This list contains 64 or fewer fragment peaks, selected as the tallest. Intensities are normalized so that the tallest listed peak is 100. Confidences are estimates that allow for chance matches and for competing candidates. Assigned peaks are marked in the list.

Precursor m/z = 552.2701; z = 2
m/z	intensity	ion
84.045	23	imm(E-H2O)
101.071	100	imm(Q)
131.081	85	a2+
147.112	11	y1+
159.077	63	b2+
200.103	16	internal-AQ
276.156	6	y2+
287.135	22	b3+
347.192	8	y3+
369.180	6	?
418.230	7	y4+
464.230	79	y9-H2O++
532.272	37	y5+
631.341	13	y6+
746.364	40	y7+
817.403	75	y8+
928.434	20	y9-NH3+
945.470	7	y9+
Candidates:
#1 SAQADVNAAEK (0.99)
Formula: C44H74N14O19 | Calculated mass: 1102.5255 Da | Precursor mass error: +0.2 ppm | Explained intensity: 99% | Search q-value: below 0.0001 | Protein match: Agglutination protein (tolC, Q88EE6) | Position in protein: 253-263 | Neutral mass: 1102.526 Da

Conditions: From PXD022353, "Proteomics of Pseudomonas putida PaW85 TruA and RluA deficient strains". The specimen is from Pseudomonas putida KT2440. Cells grown in M9 glucose + casamino acids to mid-log (OD580 ~1.0); whole-cell proteome trypsin digested; label-free LC-MS/MS on Agilent 1200 nanoLC with LTQ Orbitrap XL; MaxQuant/Perseus quantification. Recorded for this sample: strain: PaW85 (KT2440 isogenic); material: whole cells; genotype: rluA deletion; medium: M9 glucose + casamino acids; time: mid-log phase. Protein cleavage by trypsin. The peptides were measured on LTQ Orbitrap XL.